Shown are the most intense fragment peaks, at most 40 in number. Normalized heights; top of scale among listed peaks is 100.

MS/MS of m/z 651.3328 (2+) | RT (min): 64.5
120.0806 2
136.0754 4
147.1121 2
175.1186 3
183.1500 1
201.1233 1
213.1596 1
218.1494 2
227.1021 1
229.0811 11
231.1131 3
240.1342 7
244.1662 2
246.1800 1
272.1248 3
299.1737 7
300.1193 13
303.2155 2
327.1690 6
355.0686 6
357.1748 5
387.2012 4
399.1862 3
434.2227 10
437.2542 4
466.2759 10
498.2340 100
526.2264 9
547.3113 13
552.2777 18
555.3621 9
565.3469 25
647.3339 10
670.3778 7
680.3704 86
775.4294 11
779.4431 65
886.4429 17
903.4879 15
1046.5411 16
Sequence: [+27.9949]-EAAVQDIITDAK (confidence 90%)
Molecular formula: C55H92N14O22; Share of listed intensity explained: 20%; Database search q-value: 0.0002; Protein's organism: Chlamydomonas reinhardtii; Neutral mass: 1300.651 Da; Order not fixed by the main ion series: E1-A2, D6-I7, T9-D10
Fragment ions: 147.1121 = y1, 201.1233 = y2-NH3, 218.1494 = y2, 229.0811 = b2, 272.1248 = a3, 300.1193 = b3, 399.1862 = b4, 434.2227 = y4, 547.3113 = y5, 775.4294 = y7, 886.4429 = y8-NH3, 903.4879 = y8

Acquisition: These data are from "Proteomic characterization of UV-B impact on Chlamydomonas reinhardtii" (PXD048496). Organism of origin: Chlamydomonas reinhardtii. The peptides result from digestion with trypsin. Instrument used: Q Exactive HF.